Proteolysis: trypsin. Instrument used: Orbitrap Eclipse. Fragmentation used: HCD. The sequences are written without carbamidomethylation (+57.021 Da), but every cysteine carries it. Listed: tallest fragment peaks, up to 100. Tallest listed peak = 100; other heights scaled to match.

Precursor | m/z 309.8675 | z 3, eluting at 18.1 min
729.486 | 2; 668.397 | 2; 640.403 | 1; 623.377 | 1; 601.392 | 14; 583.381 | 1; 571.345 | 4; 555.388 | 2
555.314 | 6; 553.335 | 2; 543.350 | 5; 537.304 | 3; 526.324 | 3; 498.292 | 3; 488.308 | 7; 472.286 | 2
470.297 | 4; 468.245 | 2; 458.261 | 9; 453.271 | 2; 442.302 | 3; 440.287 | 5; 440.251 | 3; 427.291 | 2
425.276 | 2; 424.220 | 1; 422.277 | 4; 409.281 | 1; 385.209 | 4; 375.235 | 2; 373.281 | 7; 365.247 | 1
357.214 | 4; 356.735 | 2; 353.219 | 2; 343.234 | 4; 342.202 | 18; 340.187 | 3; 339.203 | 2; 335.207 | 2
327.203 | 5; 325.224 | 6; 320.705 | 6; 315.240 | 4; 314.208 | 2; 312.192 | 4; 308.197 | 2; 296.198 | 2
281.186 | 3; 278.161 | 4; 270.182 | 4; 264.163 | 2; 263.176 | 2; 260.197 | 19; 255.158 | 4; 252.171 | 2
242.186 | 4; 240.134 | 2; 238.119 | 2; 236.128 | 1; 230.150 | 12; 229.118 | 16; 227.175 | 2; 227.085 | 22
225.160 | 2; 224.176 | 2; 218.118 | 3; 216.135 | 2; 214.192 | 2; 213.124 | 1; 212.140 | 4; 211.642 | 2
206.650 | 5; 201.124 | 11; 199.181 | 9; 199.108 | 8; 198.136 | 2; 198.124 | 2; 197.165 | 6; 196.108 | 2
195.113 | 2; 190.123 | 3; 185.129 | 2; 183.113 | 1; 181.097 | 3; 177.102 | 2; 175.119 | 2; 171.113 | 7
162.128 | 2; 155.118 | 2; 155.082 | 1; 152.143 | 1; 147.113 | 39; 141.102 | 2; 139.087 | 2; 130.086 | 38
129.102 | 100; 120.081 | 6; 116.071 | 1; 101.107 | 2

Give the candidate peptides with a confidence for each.
PTKLDLIK, probability 99%

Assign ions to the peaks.
imm(K) 101.11, y1-H2O 129.10, y1-NH3 130.09, y1 147.11, a2 171.11, b2-H2O 181.10, b2 199.11, b4-H2O^2 211.64, y2-H2O 242.19, y2 260.20, b5^2 278.16, internal TKL-H2O 325.22, b3 327.20, internal LDL 342.20, internal TKL 343.23, y6-NH3^2 356.74, internal KLD 357.21, y6^2 365.25, y3 373.28, b4-H2O 422.28, b4 440.29, internal TKLD 458.26, y4-H2O 470.30, y4 488.31, b5-H2O 537.30, b5 555.31, y5-H2O 583.38, y5 601.39, a6 640.40, b6 668.40, y6 729.49

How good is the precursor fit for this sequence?
Theoretical m/z 309.8673; mass error +0.6 ppm.

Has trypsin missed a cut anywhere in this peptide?
n = 1; after K3.

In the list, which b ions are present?
b2, b3, b4, b5 and b6.